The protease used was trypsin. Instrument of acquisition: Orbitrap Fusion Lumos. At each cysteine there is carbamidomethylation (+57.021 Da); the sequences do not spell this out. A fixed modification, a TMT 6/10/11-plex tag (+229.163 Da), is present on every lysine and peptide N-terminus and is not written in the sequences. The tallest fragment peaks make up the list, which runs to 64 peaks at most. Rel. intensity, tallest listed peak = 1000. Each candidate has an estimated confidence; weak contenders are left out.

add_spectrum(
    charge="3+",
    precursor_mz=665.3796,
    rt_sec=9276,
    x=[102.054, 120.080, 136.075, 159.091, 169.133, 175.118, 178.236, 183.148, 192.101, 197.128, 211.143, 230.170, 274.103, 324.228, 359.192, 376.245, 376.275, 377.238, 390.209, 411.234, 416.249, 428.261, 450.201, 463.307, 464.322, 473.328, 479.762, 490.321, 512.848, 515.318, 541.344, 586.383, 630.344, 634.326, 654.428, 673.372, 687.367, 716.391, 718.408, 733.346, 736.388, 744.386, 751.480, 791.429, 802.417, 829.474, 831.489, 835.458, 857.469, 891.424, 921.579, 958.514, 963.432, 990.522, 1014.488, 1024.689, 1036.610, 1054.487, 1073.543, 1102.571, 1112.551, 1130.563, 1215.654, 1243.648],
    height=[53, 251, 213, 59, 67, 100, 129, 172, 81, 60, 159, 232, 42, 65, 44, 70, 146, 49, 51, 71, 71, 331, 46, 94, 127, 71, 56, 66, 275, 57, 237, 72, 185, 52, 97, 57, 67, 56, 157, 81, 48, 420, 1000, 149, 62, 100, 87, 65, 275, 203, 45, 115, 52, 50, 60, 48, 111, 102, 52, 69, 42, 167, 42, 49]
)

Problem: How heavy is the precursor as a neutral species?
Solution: 1993.117 Da, which is the difference m/z − 1.00728 multiplied by 3.

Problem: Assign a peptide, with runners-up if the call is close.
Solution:
#1 WVDGGLTN(+0.98)GLPILPVGR (confidence 99%)

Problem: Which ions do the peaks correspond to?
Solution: 751.48 [y7], 744.39 [b5], 428.26 [y4], 857.47 [b6], 541.34 [y5], 230.17 [whole tag], 630.34 [b3], 183.15 [int(LP-CO)], 1130.56 [b9], 211.14 [int(LP)], 958.51 [b7], 1036.61 [y10], 829.47 [a6], 175.12 [y1], 654.43 [y6], 411.23 [y4-NH3], 416.25 [b1], 376.25 [y7 2+], 1102.57 [a9], 687.37 [b4], 169.13 [int(PV-CO)], 324.23 [int(LPI)], 197.13 [int(PV)], 159.09 [immonium W], 515.32 [b2], 716.39 [a5], 1073.54 [b8], 1243.65 [b10], 921.58 [y9], 1215.65 [a10], 1112.55 [b9-H2O], 274.10 [int(TN(+0.98)G)]

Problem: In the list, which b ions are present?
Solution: b1, b2, b3, b4, b5, b6, b7, b8, b9 and b10.

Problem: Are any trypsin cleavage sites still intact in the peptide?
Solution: Zero.

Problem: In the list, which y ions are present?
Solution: y1, y4, y5, y6, y7, y9 and y10.

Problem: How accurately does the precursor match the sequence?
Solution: Theoretical m/z 665.3806; mass error -1.5 ppm.